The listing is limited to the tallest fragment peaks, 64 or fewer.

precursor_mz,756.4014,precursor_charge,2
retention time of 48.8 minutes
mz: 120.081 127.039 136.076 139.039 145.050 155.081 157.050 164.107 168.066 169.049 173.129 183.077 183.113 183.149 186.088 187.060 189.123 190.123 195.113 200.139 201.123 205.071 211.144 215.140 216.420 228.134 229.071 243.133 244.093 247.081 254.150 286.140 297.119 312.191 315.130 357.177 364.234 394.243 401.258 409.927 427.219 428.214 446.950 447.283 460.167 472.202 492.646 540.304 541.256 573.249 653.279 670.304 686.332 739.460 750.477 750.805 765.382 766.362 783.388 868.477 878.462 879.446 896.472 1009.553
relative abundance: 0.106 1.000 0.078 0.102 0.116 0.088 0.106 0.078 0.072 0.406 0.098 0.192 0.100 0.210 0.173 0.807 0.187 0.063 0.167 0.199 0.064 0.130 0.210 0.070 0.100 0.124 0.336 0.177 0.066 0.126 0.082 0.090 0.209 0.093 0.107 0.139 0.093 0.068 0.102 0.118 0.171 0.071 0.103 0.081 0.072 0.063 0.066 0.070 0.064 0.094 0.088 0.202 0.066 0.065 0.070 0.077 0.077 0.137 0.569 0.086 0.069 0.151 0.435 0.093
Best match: LPITDNELIEANLG (prob. 90%)
Modified residues: none | Share of listed intensity explained: 36% | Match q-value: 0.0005 | Termini: one end was not made by the enzyme | Order not fixed by the main ion series: L1-P2, I3-D5, N6-E7, E10-N12, L13-G14
Peak identities: y2 189.12, b2 211.14, b5 540.30, b7 783.39, b8 896.47, b9 1009.55, y3-NH3 286.14, y4-NH3 357.18, b7-H2O 765.38, b7-NH3 766.36, b8-H2O 878.46, b8-NH3 879.45, a2 183.15, a8 868.48, int. EAN-H2O 297.12, int. PIT 312.19, int. EAN 315.13, int. PITD 427.22, int. IEAN 428.21, int. TDNE 460.17, int. DNEL 472.20, int. PITDNE 670.30

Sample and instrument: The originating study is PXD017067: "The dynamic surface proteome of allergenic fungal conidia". Live conidia washed in ammonium bicarbonate, shaved with trypsin for 5 min, filtered and dried; secreted proteins purified by C4 SPE and digested. Nano-RSLC C18 reversed-phase, Q Exactive Plus/HF, positive mode, Top10 DDA with HCD. The enzyme used for digestion was trypsin.